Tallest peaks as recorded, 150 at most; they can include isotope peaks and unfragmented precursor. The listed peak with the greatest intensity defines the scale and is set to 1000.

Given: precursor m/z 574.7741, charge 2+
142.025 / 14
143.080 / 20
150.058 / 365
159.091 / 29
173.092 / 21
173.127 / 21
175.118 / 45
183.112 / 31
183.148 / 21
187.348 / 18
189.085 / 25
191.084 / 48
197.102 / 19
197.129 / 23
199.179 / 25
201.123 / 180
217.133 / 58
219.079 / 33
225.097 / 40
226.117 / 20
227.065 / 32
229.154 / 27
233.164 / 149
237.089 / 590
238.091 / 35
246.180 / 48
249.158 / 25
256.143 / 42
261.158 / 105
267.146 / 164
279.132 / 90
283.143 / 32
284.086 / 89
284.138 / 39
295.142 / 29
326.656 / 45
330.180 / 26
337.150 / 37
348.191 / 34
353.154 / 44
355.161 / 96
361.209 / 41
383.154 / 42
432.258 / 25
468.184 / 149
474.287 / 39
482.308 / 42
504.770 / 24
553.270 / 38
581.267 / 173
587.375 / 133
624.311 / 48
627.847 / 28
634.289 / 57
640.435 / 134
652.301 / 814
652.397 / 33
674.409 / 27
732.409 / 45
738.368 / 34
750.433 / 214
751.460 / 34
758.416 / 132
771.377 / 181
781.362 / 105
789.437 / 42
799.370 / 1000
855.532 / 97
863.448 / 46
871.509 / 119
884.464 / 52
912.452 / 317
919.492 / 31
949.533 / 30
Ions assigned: 150.058 (y1 +M); 237.089 (y2 +S); 225.097 (b2 +HS); 353.154 (b3 +Q); 468.184 (b4 +D); 581.267 (b5 +L); 652.301 (b6 +A); 326.656 (b6++); 799.370 (b7 +F); 912.452 (b8 +L); 219.079 (y2-H2O); 634.289 (b6-H2O); 781.362 (b7-H2O); 197.102 (a2); 553.270 (a5); 624.311 (a6); 771.377 (a7); 884.464 (a8); 173.127 (LS-CO internal); 183.112 (LS-H2O internal); 201.123 (LS internal); 233.164 (FL-CO internal); 261.158 (FL internal); 330.180 (FLS-H2O internal); 348.191 (FLS internal); 238.091 (y2 iso1)
Rank 1: HSQDLAFLSM (confidence 99%)
PTMs: none
Monoisotopic mass: 1147.5332 Da
Precursor mass error: +0.4 ppm
Backbone bonds with an ion: 8 of 9
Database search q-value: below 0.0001
Source protein: Fatty acid synthase (FASN, P49327)
Location: 444-453
Organism: Homo sapiens
Termini: one end was not made by the enzyme

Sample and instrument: Organism: Homo sapiens. The study develops a BioID proximity-labelling design for endogenous p53 in which a T2A-BirA* module is knocked into the TP53 locus and a base editor converts T2A cleavage into a p53-BirA* fusion, giving isogenic control and bait populations. Endogenous-design samples are compared with forced overexpression of p53-BirA* and parental controls by label-free quantification after doxorubicin treatment, in biological triplicate. Sample details: strain: HCT116; material: cells; treatment: doxorubicin and biotin; dose: doxorubicin 1 µM; biotin 50 µM; time: 24 h; medium: McCoy's 5A with dialyzed FBS; extract: streptavidin enrichment of biotinylated proteins. Proteins were subjected to digestion with trypsin. Instrument = Q Exactive. The software merged each recognised isotope cluster into one peak at charge 1.